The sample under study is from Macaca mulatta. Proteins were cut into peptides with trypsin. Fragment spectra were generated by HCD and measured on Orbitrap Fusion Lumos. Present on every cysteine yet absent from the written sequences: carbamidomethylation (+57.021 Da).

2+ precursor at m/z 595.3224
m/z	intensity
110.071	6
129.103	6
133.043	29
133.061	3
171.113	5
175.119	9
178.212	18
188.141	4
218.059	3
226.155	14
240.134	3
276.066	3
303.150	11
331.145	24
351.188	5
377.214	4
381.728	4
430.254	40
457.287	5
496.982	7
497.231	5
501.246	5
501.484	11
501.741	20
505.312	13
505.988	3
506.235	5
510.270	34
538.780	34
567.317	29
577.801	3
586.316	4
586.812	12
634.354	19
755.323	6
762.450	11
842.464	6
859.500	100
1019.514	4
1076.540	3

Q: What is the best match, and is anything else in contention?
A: LGCPKEKTTR
Conf.: confident

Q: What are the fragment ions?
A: 859.50 = y7 | 430.25 = y7 2+ | 538.78 = y9 2+ | 510.27 = y8 2+ | 133.04 = imm C(cam) | 331.15 = b3 | 634.35 = y5 | 226.16 = int PK | 505.31 = y4 | 586.81 = p-NH3 2+ | 303.15 = a3 | 762.45 = y6 | 175.12 = y1 | 171.11 = b2 | 377.21 = y3 | 381.73 = y6 2+ | 586.32 = p-H2O 2+ | 218.06 = int GC